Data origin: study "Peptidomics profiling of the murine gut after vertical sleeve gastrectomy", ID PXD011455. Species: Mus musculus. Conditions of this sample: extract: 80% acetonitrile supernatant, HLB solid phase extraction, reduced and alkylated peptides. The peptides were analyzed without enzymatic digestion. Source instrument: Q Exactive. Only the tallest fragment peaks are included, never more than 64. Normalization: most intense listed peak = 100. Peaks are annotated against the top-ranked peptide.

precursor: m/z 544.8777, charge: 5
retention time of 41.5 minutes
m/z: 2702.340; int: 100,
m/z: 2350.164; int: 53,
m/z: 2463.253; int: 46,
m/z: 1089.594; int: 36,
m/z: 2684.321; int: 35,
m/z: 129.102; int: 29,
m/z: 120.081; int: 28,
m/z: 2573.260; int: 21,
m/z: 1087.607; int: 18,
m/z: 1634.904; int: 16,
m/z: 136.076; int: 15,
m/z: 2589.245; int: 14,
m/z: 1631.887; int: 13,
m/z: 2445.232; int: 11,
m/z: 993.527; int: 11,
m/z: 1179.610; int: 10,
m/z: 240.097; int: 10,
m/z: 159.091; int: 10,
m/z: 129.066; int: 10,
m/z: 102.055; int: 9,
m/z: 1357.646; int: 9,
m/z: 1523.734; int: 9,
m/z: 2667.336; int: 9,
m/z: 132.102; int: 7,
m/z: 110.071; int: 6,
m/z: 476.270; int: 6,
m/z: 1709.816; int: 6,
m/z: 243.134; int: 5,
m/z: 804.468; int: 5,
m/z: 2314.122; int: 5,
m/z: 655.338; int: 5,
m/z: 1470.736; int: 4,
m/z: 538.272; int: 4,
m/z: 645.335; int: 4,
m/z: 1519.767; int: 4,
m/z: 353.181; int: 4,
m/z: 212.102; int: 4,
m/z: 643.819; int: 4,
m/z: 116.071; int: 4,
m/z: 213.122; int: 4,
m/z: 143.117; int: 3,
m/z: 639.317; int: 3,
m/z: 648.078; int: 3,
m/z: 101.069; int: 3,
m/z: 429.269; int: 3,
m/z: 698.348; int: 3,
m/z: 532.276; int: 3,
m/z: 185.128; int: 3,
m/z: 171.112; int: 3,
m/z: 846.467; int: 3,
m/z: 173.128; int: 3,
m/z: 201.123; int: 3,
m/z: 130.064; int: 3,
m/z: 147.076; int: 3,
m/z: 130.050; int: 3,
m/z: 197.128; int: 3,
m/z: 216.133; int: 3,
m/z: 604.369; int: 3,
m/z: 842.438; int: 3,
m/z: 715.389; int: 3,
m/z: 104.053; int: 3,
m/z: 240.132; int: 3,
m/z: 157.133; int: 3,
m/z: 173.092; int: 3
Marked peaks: 132.10 -> y1 | 476.27 -> y4 | 604.37 -> y5 | 846.47 -> y7 | 993.53 -> y8 | 1179.61 -> y9 | 2350.16 -> y19 | 2463.25 -> y20 | 2589.25 -> b21 | 243.13 -> y2-H2O | 715.39 -> y6-NH3 | 2445.23 -> y20-H2O | 240.10 -> b2-H2O | 353.18 -> b3-H2O | 698.35 -> b12-NH3++ | 1523.73 -> b13-H2O | 1709.82 -> b14-H2O | 2314.12 -> b19-H2O | 102.06 -> a1 | 157.13 -> internal LA-CO | 185.13 -> internal LA | 216.13 -> internal KS | 101.07 -> Q immonium | 120.08 -> F immonium | 159.09 -> W immonium
Assignment: EQLAEKNRKDAEEWFNQKSKEL, highly likely, 90%
Calculated mass: 2719.3566 Da | Matched intensity: 40% | Cleavages seen: 8 of 21 | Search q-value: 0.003 | Organism: Mus musculus